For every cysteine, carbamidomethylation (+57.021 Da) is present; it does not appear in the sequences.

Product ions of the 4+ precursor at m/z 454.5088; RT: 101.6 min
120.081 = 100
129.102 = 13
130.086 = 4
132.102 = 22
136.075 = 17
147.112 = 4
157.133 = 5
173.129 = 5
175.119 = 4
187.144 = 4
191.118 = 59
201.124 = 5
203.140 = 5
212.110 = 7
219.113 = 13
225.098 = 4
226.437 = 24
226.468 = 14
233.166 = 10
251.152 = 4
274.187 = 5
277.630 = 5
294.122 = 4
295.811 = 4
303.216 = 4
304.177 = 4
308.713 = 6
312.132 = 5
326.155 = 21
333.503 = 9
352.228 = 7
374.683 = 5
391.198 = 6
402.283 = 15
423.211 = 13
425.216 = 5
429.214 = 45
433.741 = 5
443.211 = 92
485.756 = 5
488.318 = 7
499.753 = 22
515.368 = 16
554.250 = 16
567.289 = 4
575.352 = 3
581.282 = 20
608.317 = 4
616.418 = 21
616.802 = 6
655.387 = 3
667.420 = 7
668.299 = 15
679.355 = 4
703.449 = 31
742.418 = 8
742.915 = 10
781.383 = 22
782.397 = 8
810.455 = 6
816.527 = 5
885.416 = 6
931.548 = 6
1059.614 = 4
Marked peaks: 147.112: y1; 303.216: y2; 402.283: y3; 515.368: y4; 616.418: y5; 308.713: y5++; 703.449: y6; 352.228: y6++; 816.527: y7; 931.548: y8; 1059.614: y9; 655.387: y11++; 742.418: y13++; 219.113: b2; 129.102: y1-H2O; 130.086: y1-NH3; 191.118: a2; 294.122: internal SSH-H2O; 312.132: internal SSH; 425.216: internal LSSH; 120.081: F immonium; 742.915: y13++ 13C
Best candidate: AFLSSHLQDLSTIVRK
How sure: very high, 99%
Not ruled out: none in contention
Modifications: none
Elemental formula: C81H135N23O24
Theoretical neutral mass: 1814.0050 Da
Intensity explained: 41%
Bond coverage: 12 of 15
Organism: Homo sapiens
Neutral mass: 1814.006 Da
Residues the ladder does not order: A1-F2, H6-L7

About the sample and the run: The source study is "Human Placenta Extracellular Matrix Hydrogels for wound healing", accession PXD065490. The sample derives from Homo sapiens. Enzyme: trypsin. Mass spectrometer: Orbitrap Exploris 480.